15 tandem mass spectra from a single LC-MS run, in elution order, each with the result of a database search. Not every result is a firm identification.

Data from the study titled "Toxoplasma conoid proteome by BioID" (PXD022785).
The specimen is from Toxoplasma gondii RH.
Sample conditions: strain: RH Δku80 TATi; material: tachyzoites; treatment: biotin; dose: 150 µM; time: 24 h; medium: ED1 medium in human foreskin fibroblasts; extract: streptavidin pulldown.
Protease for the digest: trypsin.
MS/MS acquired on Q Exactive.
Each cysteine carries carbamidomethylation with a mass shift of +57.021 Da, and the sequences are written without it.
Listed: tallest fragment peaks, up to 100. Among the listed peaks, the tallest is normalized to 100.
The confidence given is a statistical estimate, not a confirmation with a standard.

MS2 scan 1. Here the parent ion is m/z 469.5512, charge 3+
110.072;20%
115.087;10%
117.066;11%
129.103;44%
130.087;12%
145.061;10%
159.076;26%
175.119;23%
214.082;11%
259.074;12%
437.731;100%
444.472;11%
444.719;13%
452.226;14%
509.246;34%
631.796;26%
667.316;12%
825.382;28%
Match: GSSAAAHSASAGGYGR (prob. 90%)
Bonds covered: 6 of 15
Residues whose order the peaks leave open: G1-S2, S3-H7, S8-A9, S10-A11, G13-G15
Identified fragments:
immonium H: 110.07
a(2): 117.07
b(2): 145.06
SA internal: 159.08
y(1): 175.12
b(3)-H2O: 214.08
y(4): 452.23
y(5): 509.25
y(14)++: 631.80
y(7): 667.32
y(9): 825.38

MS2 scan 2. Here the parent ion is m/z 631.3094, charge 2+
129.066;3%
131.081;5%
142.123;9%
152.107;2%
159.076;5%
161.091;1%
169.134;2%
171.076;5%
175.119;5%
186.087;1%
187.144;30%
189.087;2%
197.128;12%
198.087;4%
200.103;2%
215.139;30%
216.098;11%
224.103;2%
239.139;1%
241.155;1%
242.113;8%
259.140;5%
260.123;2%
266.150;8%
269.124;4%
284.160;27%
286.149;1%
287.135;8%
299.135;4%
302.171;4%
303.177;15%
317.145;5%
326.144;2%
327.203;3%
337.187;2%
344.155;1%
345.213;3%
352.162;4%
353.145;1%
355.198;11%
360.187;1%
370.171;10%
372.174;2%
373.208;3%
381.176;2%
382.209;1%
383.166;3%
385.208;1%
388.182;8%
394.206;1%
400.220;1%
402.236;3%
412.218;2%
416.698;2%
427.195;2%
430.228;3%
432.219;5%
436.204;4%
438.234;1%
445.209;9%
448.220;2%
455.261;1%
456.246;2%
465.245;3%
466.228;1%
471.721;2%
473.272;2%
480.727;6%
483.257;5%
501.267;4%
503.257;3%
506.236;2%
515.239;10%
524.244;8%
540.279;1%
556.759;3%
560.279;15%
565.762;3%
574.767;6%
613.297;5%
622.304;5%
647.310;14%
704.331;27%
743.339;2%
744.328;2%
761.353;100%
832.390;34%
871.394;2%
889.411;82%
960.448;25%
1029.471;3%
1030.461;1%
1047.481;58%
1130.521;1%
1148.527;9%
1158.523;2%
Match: ITSAGAGGSGAEQR (prob. 99%)
Bonds covered: 13 of 13
Residues whose order the peaks leave open: none
Identified fragments:
AG internal: 129.07
SA-CO internal: 131.08
SA internal: 159.08
TS-CO internal: 161.09
TS-H2O internal: 171.08
y(1): 175.12
GAG internal: 186.09
a(2): 187.14
TS internal: 189.09
b(2)-H2O: 197.13
SAG-H2O internal: 198.09
AGA internal: 200.10
b(2): 215.14
SAG internal: 216.10
TSA-H2O internal: 242.11
TSA internal: 260.12
b(3)-H2O: 284.16
y(2)-NH3: 286.15
SAGA internal: 287.14
b(3): 302.17
y(2): 303.18
TSAG internal: 317.15
y(7)-NH3++: 344.16
a(4): 345.21
b(4)-H2O: 355.20
y(8)-H2O++: 372.17
b(4): 373.21
y(8)++: 381.18
a(5): 402.24
b(5)-H2O: 412.22
y(9)++: 416.70
b(5): 430.23
y(3): 432.22
y(10)-H2O++: 436.20
y(10)++: 445.21
y(11)-H2O++: 471.72
a(6): 473.27
y(11)++: 480.73
b(6)-H2O: 483.26
b(6): 501.27
y(4): 503.26
y(12)-H2O++: 515.24
y(12)++: 524.24
b(7)-H2O: 540.28
y(5): 560.28
y(13)-H2O++: 565.76
y(13)++: 574.77
precursor-H2O++: 622.30
y(6): 647.31
y(7): 704.33
y(8)-H2O: 743.34
y(8)-NH3: 744.33
y(8): 761.35
y(9): 832.39
y(10)-H2O: 871.39
y(10): 889.41
y(11): 960.45
y(12)-H2O: 1029.47
y(12)-NH3: 1030.46
y(12): 1047.48
y(13)-H2O: 1130.52
y(13): 1148.53

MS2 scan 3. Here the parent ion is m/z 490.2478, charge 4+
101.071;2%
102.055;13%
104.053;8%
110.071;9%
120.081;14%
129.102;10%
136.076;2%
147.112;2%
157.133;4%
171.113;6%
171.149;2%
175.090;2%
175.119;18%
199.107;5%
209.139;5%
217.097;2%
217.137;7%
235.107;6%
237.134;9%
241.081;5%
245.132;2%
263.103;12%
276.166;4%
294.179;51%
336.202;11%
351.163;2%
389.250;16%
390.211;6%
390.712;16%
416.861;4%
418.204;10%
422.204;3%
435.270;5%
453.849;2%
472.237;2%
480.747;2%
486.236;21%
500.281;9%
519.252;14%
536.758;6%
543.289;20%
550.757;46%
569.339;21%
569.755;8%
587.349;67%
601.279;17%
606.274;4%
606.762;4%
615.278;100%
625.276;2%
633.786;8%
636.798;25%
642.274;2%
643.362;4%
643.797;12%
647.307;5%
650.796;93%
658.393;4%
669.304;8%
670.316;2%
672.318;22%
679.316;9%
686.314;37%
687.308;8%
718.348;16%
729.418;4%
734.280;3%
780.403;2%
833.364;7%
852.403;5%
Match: SNRREEAQEEAAPTLTR (prob. 99%)
Bonds covered: 9 of 16
Residues whose order the peaks leave open: S1-A7, P13-T14
Identified fragments:
immonium Q: 101.07
immonium E: 102.06
PT-CO internal: 171.11
y(1): 175.12
PT internal: 199.11
y(2): 276.17
y(5)++: 294.18
y(3): 389.25
b(7)++: 422.20
b(8)++: 486.24
b(9)++: 550.76
y(5)-H2O: 569.34
y(5): 587.35
b(10)-H2O++: 606.27
b(10)-NH3++: 606.76
b(10)++: 615.28
b(11)++: 650.80
y(6): 658.39
b(12)++: 686.31
y(7): 729.42

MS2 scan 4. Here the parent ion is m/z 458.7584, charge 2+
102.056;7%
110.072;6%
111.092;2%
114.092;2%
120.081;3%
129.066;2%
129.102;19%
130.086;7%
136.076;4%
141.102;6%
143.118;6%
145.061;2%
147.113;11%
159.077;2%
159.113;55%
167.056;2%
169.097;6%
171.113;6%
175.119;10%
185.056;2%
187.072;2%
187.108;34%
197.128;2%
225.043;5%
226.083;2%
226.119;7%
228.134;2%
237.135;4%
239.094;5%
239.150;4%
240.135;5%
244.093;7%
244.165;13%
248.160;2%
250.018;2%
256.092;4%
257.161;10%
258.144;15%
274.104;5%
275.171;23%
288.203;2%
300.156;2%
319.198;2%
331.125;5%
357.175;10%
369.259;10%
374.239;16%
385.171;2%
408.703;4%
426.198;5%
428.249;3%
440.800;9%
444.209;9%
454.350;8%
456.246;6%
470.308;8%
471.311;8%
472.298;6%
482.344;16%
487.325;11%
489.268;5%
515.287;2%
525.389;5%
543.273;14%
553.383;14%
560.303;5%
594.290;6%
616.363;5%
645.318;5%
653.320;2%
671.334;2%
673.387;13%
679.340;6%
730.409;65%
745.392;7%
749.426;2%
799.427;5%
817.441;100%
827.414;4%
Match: VSGGELVQK (prob. 99%)
Bonds covered: 8 of 8
Residues whose order the peaks leave open: none
Identified fragments:
immonium E: 102.06
y(1)-H2O: 129.10
y(1)-NH3: 130.09
SG internal: 145.06
y(1): 147.11
GE-CO internal: 159.08
a(2): 159.11
b(2)-H2O: 169.10
GE internal: 187.07
b(2): 187.11
GGE-H2O internal: 226.08
b(3)-H2O: 226.12
VQ internal: 228.13
GGE internal: 244.09
y(4)++: 244.17
y(2)-H2O: 257.16
y(2)-NH3: 258.14
y(2): 275.17
GEL internal: 300.16
SGGE internal: 331.13
GGEL internal: 357.18
y(3): 374.24
y(4): 487.33
b(6): 543.27
y(5): 616.36
y(6): 673.39
y(7): 730.41
y(8)-H2O: 799.43
y(8): 817.44

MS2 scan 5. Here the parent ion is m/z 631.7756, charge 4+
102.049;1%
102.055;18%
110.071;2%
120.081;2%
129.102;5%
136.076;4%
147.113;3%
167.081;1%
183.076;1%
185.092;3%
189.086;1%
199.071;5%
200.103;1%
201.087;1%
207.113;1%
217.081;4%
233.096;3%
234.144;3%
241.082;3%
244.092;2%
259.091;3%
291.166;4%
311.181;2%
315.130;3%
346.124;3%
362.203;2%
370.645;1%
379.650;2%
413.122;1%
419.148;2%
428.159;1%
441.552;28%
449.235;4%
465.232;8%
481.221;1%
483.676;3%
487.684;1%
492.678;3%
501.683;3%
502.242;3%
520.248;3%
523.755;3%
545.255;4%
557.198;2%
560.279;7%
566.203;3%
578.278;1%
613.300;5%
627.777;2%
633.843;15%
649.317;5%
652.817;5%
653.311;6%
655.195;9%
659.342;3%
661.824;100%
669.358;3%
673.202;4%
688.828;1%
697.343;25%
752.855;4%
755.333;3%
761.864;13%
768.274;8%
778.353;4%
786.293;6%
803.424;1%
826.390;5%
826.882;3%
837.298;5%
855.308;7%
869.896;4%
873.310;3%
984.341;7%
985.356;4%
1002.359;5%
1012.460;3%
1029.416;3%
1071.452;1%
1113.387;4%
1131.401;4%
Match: EMCHDLSEEAPGRPHEAESAGSK (prob. 99%)
Bonds covered: 17 of 22
Residues whose order the peaks leave open: E1-M2, C3-D5, G12-R13, P14-H15
Identified fragments:
a(1): 102.06
immonium H: 110.07
y(1)-H2O: 129.10
y(1): 147.11
EA-H2O internal: 183.08
SE-CO internal: 189.09
SE-H2O internal: 199.07
EA internal: 201.09
SE internal: 217.08
a(2): 233.10
y(2): 234.14
EE-H2O internal: 241.08
EE internal: 259.09
y(3): 291.17
PGR internal: 311.18
SEE internal: 346.12
y(4): 362.20
CHD internal: 413.12
b(7)-H2O++: 428.16
y(13)+++: 441.55
y(5): 449.24
y(14)+++: 465.23
b(8)-H2O++: 492.68
b(8)++: 501.68
b(9)-H2O++: 557.20
b(9)++: 566.20
y(6): 578.28
y(12)++: 613.30
y(7): 649.32
y(13)-H2O++: 652.82
y(13)-NH3++: 653.31
b(5)-H2O: 655.20
y(13)++: 661.82
b(5): 673.20
y(14)-NH3++: 688.83
y(14)++: 697.34
y(15)-H2O++: 752.86
y(21)+++: 755.33
y(15)++: 761.86
b(6)-H2O: 768.27
y(8): 778.35
b(6): 786.29
y(16)++: 826.39
b(7)-H2O: 855.31
y(17)++: 869.90
b(7): 873.31
b(8)-H2O: 984.34
b(8): 1002.36
y(10): 1012.46
b(18)-H2O++: 1029.42
b(9)-H2O: 1113.39
b(9): 1131.40

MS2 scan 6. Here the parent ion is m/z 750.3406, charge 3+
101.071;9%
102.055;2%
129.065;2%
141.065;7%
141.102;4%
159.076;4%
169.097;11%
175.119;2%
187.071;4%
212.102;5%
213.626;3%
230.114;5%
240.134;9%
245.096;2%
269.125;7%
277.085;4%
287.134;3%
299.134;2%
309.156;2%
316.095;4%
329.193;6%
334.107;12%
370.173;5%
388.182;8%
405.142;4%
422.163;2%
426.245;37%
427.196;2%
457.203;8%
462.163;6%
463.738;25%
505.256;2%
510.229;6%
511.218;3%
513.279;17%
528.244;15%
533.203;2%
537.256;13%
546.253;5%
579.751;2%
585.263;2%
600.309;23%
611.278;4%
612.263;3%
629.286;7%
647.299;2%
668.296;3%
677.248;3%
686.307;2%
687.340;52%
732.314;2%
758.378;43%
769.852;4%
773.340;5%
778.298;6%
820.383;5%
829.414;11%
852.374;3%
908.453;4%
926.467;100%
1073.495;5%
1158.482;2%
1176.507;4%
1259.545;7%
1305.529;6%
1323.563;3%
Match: GTQTSATGSAGAGEM(+15.99)PAASSSPPGR (prob. 99%)
Bonds covered: 15 of 24
Residues whose order the peaks leave open: G1-T2, S5-A6, G8-E14, P23-G24
Identified fragments:
immonium Q: 101.07
immonium E: 102.06
AG internal: 129.07
b(2)-H2O: 141.07
PA-CO internal: 141.10
b(2): 159.08
PA internal: 169.10
y(1): 175.12
GE internal: 187.07
TQ-H2O internal: 212.10
y(4)++: 213.63
TQ internal: 230.11
PAA internal: 240.13
M(+15.99)P internal: 245.10
b(3)-H2O: 269.13
EM(+15.99) internal: 277.09
b(3): 287.13
GEM(+15.99)-H2O internal: 316.10
y(3): 329.19
GEM(+15.99) internal: 334.11
b(4)-H2O: 370.17
b(4): 388.18
AGEM(+15.99) internal: 405.14
y(4): 426.25
b(5)-H2O: 457.20
y(10)++: 463.74
y(11)-CH4SO++: 505.26
y(5): 513.28
b(6)-H2O: 528.24
y(11)++: 537.26
b(6): 546.25
y(6): 600.31
b(7)-H2O: 629.29
b(7): 647.30
b(8)-H2O: 686.31
y(7): 687.34
y(8): 758.38
y(9): 829.41
y(10)-H2O: 908.45
y(10): 926.47
y(11): 1073.50
b(14): 1176.51
b(15)-CH4SO: 1259.55
b(15)-H2O: 1305.53

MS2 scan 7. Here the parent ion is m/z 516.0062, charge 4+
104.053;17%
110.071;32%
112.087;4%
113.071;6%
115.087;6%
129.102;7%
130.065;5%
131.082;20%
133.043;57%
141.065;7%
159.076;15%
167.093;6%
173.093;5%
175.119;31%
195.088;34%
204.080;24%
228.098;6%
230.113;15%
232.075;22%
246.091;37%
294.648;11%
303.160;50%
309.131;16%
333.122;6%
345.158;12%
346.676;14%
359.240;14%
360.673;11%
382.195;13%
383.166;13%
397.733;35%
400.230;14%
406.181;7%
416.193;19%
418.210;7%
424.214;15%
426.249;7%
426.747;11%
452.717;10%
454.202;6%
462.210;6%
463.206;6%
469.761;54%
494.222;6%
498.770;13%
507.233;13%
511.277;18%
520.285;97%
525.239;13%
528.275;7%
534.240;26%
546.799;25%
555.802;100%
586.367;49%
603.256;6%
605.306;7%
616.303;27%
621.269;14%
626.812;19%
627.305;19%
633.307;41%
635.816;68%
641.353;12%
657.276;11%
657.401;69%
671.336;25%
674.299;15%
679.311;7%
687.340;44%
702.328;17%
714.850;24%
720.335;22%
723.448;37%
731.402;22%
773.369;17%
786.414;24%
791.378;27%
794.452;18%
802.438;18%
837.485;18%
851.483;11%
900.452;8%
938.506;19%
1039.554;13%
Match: GPNHGAVSACATSGHAAGVALR (prob. 99%)
Bonds covered: 15 of 21
Residues whose order the peaks leave open: G1-H4, A17-V19, A20-L21
Identified fragments:
immonium H: 110.07
immonium R-NH3: 112.09
SA-CO internal: 131.08
immonium C(cam): 133.04
SA-H2O internal: 141.07
SA internal: 159.08
HG-CO internal: 167.09
AT internal: 173.09
y(1): 175.12
HG internal: 195.09
AC-CO internal: 204.08
AC internal: 232.08
NHG internal: 309.13
CAT internal: 333.12
y(3): 359.24
b(8)++: 360.67
TSGH internal: 383.17
y(8)++: 397.73
b(4): 406.18
y(13)+++: 424.21
y(9)++: 426.25
b(5): 463.21
y(10)++: 469.76
y(11)-H2O++: 511.28
y(11)++: 520.29
b(6): 534.24
y(12)-H2O++: 546.80
y(12)++: 555.80
y(6): 586.37
y(13)-H2O++: 626.81
y(13)-NH3++: 627.31
b(7): 633.31
y(13)++: 635.82
y(7): 657.40
y(14)++: 671.34
b(8)-H2O: 702.33
y(15)++: 714.85
b(8): 720.34
b(9)-H2O: 773.37
b(9): 791.38
y(8): 794.45
y(9): 851.48
y(10): 938.51
y(11): 1039.55

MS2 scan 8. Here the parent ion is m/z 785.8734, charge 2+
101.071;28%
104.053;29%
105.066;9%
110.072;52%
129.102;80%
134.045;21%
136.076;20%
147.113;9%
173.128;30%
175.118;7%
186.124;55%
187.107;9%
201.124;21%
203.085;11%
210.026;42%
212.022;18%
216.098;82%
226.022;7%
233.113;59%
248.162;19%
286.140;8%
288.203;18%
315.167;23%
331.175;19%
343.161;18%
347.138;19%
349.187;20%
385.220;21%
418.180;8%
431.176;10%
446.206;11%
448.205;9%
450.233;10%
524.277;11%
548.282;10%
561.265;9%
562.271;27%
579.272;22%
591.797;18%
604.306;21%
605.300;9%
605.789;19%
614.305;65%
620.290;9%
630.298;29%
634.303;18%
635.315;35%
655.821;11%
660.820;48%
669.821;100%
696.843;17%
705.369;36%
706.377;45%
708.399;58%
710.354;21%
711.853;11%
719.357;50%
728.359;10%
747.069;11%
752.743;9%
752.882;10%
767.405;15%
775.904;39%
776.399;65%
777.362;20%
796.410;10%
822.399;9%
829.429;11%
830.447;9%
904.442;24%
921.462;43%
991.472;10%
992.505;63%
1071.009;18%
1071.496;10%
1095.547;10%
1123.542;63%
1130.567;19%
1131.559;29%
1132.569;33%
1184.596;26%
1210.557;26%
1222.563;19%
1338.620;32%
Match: GKYTEKDVAMSQVD (prob. 99%)
Bonds covered: 11 of 13
Residues whose order the peaks leave open: G1-K2, K6-D7
Identified fragments:
immonium Q: 101.07
immonium M: 104.05
y(1): 134.05
immonium Y: 136.08
b(2): 186.12
AM internal: 203.09
SQ internal: 216.10
y(2): 233.11
DVA internal: 286.14
SQV internal: 315.17
b(3)-H2O: 331.18
y(3)-H2O: 343.16
MSQ internal: 347.14
b(3): 349.19
y(4)-NH3: 431.18
MSQV internal: 446.21
y(4): 448.21
b(4): 450.23
y(10)++: 561.27
b(10)++: 562.27
b(5): 579.27
b(11)++: 605.79
b(12)-H2O++: 660.82
b(12)++: 669.82
b(13)-H2O++: 710.35
b(13)++: 719.36
precursor-NH3++: 777.36
b(7): 822.40
b(8)-NH3: 904.44
b(8): 921.46
b(9): 992.51
a(10): 1095.55
b(10): 1123.54
y(11): 1222.56
b(12): 1338.62

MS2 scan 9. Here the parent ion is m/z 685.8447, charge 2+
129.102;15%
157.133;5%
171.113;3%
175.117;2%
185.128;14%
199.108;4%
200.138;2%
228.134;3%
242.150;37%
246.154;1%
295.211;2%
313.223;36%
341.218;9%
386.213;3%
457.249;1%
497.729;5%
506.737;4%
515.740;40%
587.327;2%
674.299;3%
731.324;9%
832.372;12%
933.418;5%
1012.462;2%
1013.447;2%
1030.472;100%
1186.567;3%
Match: LAGVPTTGGCAPNR (prob. 99%)
Bonds covered: 10 of 13
Residues whose order the peaks leave open: L1-A2, G9-C10, P12-N13
Identified fragments:
a(2): 157.13
PT-CO internal: 171.11
y(1): 175.12
b(2): 185.13
PT internal: 199.11
AGV internal: 228.13
b(3): 242.15
a(4): 313.22
b(4): 341.22
y(3): 386.21
y(4): 457.25
y(10)-H2O++: 506.74
y(10)++: 515.74
y(6): 674.30
y(7): 731.32
y(8): 832.37
y(9): 933.42
y(10)-H2O: 1012.46
y(10)-NH3: 1013.45
y(10): 1030.47
y(12): 1186.57

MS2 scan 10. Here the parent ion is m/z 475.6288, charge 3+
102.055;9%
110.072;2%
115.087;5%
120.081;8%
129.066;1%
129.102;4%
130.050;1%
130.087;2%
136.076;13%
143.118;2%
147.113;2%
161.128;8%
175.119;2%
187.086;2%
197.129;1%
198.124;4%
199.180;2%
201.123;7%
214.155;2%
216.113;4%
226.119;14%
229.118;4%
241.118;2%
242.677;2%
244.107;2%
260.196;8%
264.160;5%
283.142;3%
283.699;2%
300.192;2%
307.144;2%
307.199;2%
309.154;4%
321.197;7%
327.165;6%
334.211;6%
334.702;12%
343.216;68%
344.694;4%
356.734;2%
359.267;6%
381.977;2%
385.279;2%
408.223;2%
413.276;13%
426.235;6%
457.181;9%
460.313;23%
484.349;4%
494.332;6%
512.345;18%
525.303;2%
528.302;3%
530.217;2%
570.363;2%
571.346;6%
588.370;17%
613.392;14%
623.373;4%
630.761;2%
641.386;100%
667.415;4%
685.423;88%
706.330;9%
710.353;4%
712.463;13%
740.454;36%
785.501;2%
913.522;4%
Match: unassigned

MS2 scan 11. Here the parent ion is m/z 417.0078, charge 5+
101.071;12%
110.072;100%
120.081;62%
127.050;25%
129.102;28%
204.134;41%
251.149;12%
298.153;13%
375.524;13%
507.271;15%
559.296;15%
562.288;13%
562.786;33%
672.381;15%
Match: GNIHAFNDAQFGHLFAHGK (prob. 60%)
Identified fragments:
immonium Q: 101.07
immonium H: 110.07
immonium F: 120.08
y(1)-H2O: 129.10
y(2): 204.13
IH internal: 251.15
y(9)++: 507.27
y(5): 559.30
y(10)-NH3++: 562.79
y(6): 672.38

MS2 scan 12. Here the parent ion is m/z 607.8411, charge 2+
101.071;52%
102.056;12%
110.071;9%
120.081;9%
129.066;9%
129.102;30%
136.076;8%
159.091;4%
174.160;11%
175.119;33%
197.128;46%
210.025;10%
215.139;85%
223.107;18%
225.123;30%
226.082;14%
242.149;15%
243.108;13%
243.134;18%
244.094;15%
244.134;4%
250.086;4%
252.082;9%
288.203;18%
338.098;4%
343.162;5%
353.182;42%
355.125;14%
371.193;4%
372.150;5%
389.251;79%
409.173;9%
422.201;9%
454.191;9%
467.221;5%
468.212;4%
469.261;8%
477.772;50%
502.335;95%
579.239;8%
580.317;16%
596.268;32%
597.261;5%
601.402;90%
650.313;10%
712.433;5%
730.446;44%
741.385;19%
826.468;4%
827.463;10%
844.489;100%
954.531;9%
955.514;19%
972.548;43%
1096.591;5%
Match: ELQNEVITLR (prob. 99%)
Bonds covered: 8 of 9
Residues whose order the peaks leave open: E1-L2
Identified fragments:
immonium Q: 101.07
a(1): 102.06
y(1): 175.12
a(2): 215.14
b(2)-H2O: 225.12
NE-H2O internal: 226.08
LQ internal: 242.15
QN internal: 243.11
b(2): 243.13
NE internal: 244.09
y(2): 288.20
NEV internal: 343.16
b(3)-H2O: 353.18
b(3): 371.19
QNE internal: 372.15
y(3): 389.25
b(4)-H2O: 467.22
b(4)-NH3: 468.21
y(8)-H2O++: 477.77
y(4): 502.34
b(5)-H2O: 596.27
y(5): 601.40
y(6)-H2O: 712.43
y(6): 730.45
y(7)-NH3: 827.46
y(7): 844.49
y(8)-H2O: 954.53
y(8)-NH3: 955.51
y(8): 972.55

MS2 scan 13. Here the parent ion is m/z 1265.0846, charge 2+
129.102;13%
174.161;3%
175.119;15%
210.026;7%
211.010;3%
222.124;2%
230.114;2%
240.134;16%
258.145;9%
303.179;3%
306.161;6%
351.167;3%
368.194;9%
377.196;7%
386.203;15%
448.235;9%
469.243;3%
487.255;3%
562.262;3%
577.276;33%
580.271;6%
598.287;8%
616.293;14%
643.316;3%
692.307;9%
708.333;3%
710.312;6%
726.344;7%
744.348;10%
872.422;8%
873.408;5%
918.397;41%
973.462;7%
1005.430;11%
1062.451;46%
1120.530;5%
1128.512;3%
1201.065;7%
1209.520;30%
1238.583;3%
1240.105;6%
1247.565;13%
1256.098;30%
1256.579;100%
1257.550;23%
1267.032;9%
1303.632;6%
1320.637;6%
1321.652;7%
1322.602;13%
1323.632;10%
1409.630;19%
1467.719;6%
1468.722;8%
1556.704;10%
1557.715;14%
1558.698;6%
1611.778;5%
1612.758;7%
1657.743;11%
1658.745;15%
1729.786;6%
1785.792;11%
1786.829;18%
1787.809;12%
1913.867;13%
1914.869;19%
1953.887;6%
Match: EKQTEGAGATFSLFGSPEDEAAMR (prob. 99%)
Bonds covered: 19 of 23
Residues whose order the peaks leave open: E1-K2, G6-A7, G8-A9, P17-E18
Identified fragments:
y(1): 175.12
QT internal: 230.11
b(2)-H2O: 240.13
b(2): 258.15
y(2): 306.16
b(3)-H2O: 368.19
y(3): 377.20
b(3): 386.20
y(4): 448.24
b(4)-H2O: 469.24
b(4): 487.26
y(5): 577.28
b(5)-H2O: 598.29
b(5): 616.29
y(6): 692.31
b(7)-H2O: 726.34
b(7): 744.35
b(9): 872.42
y(8): 918.40
b(10): 973.46
y(9): 1005.43
y(10): 1062.45
b(11): 1120.53
y(11): 1209.52
precursor-H2O++: 1256.10
precursor-NH3++: 1256.58
b(13)-NH3: 1303.63
b(13): 1320.64
y(12): 1322.60
y(13): 1409.63
b(14): 1467.72
b(14) iso1: 1468.72
y(14): 1556.70
y(14) iso1: 1557.72
b(16): 1611.78
y(15): 1657.74
y(15) iso1: 1658.75
y(17): 1785.79
y(19): 1913.87
y(19) iso1: 1914.87

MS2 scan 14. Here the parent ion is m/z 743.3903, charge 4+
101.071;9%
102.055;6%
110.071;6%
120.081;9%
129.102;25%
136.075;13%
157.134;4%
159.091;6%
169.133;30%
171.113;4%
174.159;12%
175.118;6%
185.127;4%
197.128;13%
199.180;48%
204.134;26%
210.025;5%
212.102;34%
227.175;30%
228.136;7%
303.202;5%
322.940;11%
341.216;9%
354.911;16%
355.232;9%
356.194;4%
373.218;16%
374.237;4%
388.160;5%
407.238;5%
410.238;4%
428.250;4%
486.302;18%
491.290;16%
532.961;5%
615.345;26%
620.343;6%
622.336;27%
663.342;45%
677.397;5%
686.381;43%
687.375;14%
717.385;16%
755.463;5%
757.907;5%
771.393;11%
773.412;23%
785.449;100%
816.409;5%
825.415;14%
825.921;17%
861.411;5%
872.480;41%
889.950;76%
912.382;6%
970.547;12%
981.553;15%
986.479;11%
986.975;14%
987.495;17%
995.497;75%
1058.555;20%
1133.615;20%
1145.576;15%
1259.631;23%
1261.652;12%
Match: AVVHSLVDVDRLESEEPNPVVAELPTR (prob. 90%)
Bonds covered: 12 of 26
Residues whose order the peaks leave open: A1-V2, V3-H4, S5-E13, S14-E15, P17-N18, P19-V20, P25-T26
Identified fragments:
immonium E: 102.06
immonium H: 110.07
PV-CO internal: 169.13
b(2): 171.11
y(1): 175.12
PV internal: 197.13
PN internal: 212.10
y(3)-NH3: 356.19
y(3): 373.22
b(4): 407.24
NPVV internal: 410.24
y(4): 486.30
y(9)++: 491.29
y(5): 615.35
y(6): 686.38
b(13)++: 717.39
y(7): 785.45
b(15)-H2O++: 816.41
b(15)++: 825.42
b(15)++ iso1: 825.92
b(16)++: 889.95
b(18)-H2O++: 986.48
b(18)-NH3++: 986.98
b(18)++: 995.50

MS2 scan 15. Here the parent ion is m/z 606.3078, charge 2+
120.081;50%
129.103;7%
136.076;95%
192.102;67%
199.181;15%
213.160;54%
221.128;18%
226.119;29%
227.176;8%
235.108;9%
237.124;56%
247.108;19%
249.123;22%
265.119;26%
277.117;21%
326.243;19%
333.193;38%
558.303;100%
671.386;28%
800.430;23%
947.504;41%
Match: YTFELPQWK (prob. 99%)
Bonds covered: 5 of 8
Residues whose order the peaks leave open: Y1-T2, P6-Q7, W8-K9
Identified fragments:
immonium F: 120.08
y(1)-H2O: 129.10
immonium Y: 136.08
TF-CO internal: 221.13
PQ internal: 226.12
a(2): 237.12
b(2)-H2O: 247.11
TF internal: 249.12
b(2): 265.12
FE internal: 277.12
y(2): 333.19
y(4): 558.30
y(5): 671.39
y(6): 800.43
y(7): 947.50